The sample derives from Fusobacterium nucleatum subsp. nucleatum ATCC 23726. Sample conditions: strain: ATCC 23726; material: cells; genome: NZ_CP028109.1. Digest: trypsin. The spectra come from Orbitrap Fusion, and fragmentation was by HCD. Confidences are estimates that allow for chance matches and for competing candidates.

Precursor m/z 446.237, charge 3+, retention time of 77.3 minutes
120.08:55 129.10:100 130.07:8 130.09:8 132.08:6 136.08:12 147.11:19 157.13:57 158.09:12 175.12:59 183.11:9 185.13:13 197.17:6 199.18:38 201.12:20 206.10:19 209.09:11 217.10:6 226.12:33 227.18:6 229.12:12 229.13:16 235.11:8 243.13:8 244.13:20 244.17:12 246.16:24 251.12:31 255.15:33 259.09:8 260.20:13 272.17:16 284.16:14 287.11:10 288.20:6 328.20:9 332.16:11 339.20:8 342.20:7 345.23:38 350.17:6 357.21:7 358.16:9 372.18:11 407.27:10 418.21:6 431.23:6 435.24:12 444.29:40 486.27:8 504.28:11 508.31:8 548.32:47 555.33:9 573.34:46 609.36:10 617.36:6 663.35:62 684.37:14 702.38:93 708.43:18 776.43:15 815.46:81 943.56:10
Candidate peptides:
1. MFDKLEEVVAR: 0.99
Molecular formula: C59H97N15O18S; Backbone bonds with an ion: 8 of 10; From protein: Peptide chain release factor 1 (prfA, Q8R5W0); Organism: Fusobacterium nucleatum; Neutral mass: 1335.689 Da
Explained peaks: 175.12 y1 +R, 246.16 y2 +A, 345.23 y3 +V, 444.29 y4 +V, 573.34 y5 +E, 702.38 y6 +E, 815.46 y7 +L, 943.56 y8 +K, 158.09 y1-NH3, 229.13 y2-NH3, 328.20 y3-NH3, 555.33 y5-H2O, 684.37 y6-H2O, 251.12 a2, 357.21 int(DKL), 358.16 int(EEV), 372.18 int(LEE), 504.28 int(FDKL), 120.08 imm. F
Likely co-fragmented peptide: AIVTTFLK [z=2] - 147.11 y1, 185.13 b2, 260.20 y2, 407.27 y3, 508.31 y4, 609.36 y5, 708.43 y6